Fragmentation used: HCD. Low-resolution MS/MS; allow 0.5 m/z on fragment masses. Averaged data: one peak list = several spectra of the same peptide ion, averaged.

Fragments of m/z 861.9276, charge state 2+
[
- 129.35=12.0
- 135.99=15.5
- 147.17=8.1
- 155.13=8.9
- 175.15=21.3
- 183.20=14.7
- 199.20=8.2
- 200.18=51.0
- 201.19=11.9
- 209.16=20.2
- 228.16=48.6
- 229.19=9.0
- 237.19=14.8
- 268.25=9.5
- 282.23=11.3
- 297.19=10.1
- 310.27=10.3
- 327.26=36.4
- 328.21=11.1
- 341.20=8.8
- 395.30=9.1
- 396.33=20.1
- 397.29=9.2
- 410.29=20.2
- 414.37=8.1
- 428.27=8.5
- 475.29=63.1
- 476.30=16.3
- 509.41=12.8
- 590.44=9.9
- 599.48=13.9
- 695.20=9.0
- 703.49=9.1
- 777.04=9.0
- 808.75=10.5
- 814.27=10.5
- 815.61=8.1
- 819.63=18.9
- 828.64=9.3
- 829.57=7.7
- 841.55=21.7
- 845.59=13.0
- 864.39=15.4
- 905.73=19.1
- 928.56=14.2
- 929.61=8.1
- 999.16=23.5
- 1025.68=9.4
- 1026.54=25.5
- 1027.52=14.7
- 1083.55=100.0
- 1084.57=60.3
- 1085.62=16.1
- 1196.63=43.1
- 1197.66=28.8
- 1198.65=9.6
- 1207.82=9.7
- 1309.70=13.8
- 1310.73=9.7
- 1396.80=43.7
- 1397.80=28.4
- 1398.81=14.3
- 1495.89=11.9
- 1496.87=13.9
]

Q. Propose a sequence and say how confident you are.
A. NLVSLLGYC(+57.02)LDGNER
Confidence: 99%

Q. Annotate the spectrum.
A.
* 175.15 = y1
* 200.18 = a2
* 228.16 = b2
* 310.27 = b3-NH3
* 327.26 = b3
* 396.33 = b4-H2O
* 414.37 = b4
* 475.29 = y4
* 476.30 = y4 isotope
* 509.41 = b5-H2O
* 590.44 = y5
* 703.49 = y6
* 1026.54 = y8
* 1027.52 = y8 isotope
* 1083.55 = y9
* 1084.57 = y9 isotope
* 1196.63 = y10
* 1197.66 = y10 isotope
* 1309.70 = y11
* 1310.73 = y11 isotope
* 1396.80 = y12
* 1397.80 = y12 isotope
* 1495.89 = y13

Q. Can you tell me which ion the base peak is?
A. What appears at m/z 1083.55 is y9, namely the last 9 residues (GYCLDGNER), charge 1+.

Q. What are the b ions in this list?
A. b2, b3 and b4.

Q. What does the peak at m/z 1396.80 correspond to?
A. The ion y12 gives the peak at m/z 1396.80; it corresponds to the last 12 residues (SLLGYCLDGNER), charge 1+.